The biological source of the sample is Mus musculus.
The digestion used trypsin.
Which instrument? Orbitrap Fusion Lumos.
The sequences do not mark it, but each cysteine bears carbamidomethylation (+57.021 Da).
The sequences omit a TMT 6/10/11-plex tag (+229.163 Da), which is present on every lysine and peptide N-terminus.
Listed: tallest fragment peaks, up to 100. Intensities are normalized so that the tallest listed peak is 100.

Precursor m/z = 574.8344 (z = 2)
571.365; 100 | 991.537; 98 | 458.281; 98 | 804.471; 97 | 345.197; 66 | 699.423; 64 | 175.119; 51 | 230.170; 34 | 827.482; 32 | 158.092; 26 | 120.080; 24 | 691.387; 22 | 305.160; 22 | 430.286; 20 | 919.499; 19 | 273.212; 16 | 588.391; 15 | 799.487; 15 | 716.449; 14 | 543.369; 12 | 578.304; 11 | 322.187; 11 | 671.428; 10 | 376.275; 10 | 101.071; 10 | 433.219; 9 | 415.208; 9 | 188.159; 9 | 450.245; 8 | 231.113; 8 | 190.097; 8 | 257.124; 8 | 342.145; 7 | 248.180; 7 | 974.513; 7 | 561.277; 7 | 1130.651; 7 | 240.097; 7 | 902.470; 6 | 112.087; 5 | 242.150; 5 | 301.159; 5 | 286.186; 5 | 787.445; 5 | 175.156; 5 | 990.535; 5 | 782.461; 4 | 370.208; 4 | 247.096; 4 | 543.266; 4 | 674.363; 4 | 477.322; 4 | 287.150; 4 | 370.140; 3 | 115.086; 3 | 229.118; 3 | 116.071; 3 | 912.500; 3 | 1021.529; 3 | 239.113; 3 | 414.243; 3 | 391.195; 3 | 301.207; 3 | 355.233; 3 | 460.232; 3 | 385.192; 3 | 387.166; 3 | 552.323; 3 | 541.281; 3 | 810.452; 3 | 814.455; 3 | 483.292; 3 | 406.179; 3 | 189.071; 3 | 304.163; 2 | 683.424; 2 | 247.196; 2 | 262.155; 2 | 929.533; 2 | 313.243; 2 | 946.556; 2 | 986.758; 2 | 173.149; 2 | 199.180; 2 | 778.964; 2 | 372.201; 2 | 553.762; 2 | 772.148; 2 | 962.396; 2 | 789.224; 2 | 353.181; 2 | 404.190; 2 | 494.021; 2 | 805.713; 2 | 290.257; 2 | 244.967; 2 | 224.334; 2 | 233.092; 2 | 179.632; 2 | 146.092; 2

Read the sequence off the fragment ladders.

The neutral mass is 1147.654 Da for the 2+ precursor at m/z 574.8344.

The y series is read from the C-terminus and starts from water plus a proton (19.018):
y1 175.119: +156.101 = R
y2 322.187: +147.068 = F
y3 450.245: +128.058 = Q
y4 578.304: +128.059 = Q
y5 691.387: +113.083 = L/I
y6 804.471: +113.084 = L/I
Taking the last y ion from MH+ leaves 344.19 = D with the terminal +229.16

b ladder, starting at 1.007 for a proton, read from the N-terminus:
b1 345.197: +344.190 = D with the terminal +229.16
b2 458.281: +113.084 = L/I
b3 571.365: +113.084 = L/I
b4 699.423: +128.058 = Q
b5 827.482: +128.059 = Q
What remains between the final b ion and the whole peptide (MH+, less water)? 303.17 = a gap that may be F + R (this step gives no order)

The peptide in the match is DLLQQFR, at 1147.655 Da by calculation. These steps cannot tell L from I.

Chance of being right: 0.99
Identified fragments: 571.37: b3, 458.28: b2, 804.47: y6, 345.20: b1, 699.42: b4, 175.12: y1, 230.17: tag ion, 827.48: b5, 158.09: y1-NH3, 120.08: Imm-F, 691.39: y5, 305.16: y2-NH3, 430.29: a2, 799.49: a5, 543.37: a3, 578.30: y4, 322.19: y2, 671.43: a4, 101.07: Imm-Q, 433.22: y3-NH3, 450.25: y3, 257.12: internal QQ, 561.28: y4-NH3, 112.09: Imm-R-NH3, 242.15: internal LQ, 787.45: y6-NH3, 370.21: internal LQQ, 674.36: y5-NH3, 355.23: internal LLQ, 810.45: b5-NH3, 483.29: internal LLQQ, 404.19: internal QQF